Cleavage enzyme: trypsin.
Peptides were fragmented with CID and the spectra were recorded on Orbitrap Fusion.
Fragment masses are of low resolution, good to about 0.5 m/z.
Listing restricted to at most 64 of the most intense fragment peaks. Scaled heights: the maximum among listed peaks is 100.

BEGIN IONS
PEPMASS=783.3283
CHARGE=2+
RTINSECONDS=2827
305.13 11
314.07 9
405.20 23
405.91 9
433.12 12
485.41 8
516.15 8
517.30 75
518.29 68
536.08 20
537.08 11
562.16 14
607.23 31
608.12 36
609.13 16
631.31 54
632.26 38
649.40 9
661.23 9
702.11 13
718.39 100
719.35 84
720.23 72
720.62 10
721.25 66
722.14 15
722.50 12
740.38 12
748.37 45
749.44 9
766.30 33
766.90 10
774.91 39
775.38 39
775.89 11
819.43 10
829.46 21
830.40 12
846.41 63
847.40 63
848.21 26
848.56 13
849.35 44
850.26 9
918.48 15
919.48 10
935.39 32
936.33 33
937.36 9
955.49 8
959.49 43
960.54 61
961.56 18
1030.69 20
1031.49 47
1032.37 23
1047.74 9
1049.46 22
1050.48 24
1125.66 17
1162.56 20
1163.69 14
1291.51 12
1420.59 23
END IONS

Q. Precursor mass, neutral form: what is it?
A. 1564.642 Da, found by subtracting 1.00728 from the m/z and multiplying the difference by 2.

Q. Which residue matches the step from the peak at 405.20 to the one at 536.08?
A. The match is methionine (M): gap 130.88, residue mass 131.04.

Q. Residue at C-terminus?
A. It is lysine (K).

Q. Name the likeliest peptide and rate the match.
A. DC(cam)EMALQSNPDSAK
Estimated confidence: 99%

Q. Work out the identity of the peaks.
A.
305.13 → y3+
405.20 → b3+
517.30 → y5+
536.08 → b4+
607.23 → b5+
631.31 → y6+
718.39 → y7+
846.41 → y8+
935.39 → b8+
959.49 → y9+
1049.46 → b9+